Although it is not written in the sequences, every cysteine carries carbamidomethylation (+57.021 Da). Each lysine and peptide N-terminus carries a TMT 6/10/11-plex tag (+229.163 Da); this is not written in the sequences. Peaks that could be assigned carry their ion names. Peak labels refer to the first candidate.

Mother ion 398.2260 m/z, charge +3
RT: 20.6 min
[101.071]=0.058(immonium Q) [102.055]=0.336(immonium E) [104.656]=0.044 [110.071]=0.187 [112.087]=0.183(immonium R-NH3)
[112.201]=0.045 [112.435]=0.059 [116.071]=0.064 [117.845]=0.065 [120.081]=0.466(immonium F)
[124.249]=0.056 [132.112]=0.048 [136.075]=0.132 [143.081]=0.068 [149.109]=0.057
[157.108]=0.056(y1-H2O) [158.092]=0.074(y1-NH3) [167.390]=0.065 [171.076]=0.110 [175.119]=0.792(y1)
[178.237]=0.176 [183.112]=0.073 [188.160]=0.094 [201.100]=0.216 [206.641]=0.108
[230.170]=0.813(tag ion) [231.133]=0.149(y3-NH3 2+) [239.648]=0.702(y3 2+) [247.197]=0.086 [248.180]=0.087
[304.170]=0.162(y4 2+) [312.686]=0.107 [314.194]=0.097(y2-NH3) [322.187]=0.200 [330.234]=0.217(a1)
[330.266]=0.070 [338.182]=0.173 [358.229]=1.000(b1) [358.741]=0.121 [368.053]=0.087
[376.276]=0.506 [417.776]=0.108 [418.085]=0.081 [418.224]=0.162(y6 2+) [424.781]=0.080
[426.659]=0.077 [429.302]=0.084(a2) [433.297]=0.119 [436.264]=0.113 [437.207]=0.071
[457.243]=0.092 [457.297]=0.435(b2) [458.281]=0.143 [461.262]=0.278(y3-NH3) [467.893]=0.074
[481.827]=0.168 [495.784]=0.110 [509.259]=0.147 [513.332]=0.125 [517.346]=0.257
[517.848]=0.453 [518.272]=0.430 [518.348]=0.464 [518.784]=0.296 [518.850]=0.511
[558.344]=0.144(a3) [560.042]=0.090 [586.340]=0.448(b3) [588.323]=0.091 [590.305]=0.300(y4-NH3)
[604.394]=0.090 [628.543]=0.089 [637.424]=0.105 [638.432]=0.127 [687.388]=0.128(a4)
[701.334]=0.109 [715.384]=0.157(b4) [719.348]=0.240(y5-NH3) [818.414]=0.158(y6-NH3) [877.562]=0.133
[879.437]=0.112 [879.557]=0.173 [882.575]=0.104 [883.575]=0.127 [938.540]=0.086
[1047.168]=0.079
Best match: QVEEFRR
P(correct): 95%
Close rivals: none in contention
Modified residues: only the fixed ones
Calculated monoisotopic mass: 1191.6563 Da
Intensity explained: 47%
Bond coverage: 5 of 6
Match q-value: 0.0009
From protein: Apolipoprotein A-IV (APOA4, M3W955)
Position in protein: 299-305
Protein's organism: Felis catus
Observed mass: 1191.656 Da

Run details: Species: Felis catus. The sample: material: kidney medulla. Digestion enzyme: trypsin. The experiment used Orbitrap Fusion Lumos as its mass spectrometer.